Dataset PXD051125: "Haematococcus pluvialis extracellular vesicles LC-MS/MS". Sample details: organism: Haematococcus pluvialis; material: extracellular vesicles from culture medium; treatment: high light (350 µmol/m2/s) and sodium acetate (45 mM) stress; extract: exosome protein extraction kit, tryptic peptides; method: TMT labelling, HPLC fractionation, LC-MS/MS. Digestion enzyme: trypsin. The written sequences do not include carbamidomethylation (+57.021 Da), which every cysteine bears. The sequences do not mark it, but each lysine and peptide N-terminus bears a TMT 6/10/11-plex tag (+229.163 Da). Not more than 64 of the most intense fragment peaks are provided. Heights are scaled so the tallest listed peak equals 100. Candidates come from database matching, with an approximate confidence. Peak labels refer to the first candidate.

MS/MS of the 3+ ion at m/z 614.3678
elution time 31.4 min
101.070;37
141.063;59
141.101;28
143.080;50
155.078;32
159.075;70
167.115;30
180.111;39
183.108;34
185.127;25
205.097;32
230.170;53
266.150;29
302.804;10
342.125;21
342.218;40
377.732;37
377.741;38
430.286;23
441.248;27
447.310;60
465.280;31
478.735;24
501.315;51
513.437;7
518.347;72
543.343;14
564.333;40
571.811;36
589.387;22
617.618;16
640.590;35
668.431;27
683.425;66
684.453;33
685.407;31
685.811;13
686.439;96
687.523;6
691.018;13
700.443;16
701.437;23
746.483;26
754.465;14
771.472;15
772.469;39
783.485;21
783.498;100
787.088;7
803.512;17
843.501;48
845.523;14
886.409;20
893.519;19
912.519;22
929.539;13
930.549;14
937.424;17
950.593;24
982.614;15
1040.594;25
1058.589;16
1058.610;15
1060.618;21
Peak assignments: 447.310 = y2 +AK; 518.347 = y3 +A; 589.387 = y4 +A; 686.439 = y5 +P; 783.498 = y6 +P; 430.286 = b2 +SI; 501.315 = b3 +A; 701.437 = b5 +LS; 772.469 = b6 +A; 843.501 = b7 +A; 930.549 = b8 +S; 1058.610 = b9 +Q; 683.425 = b5-H2O; 754.465 = b6-H2O; 912.519 = b8-H2O; 1040.594 = b9-H2O; 266.150 = PPA internal; 101.070 = immonium Q; 230.170 = tag ion
Peptide: SIALSAASQPPAAAK
Match confidence: secure
Calculated mass: 1840.0824 Da
Mass error: -0.4 ppm
Explained intensity: 41%
Backbone bonds with an ion: 11 of 14
Neutral mass: 1840.082 Da
Cleavage: one end was not made by the enzyme
Residues the ladder does not order: S1-I2, L4-S5, A14-K15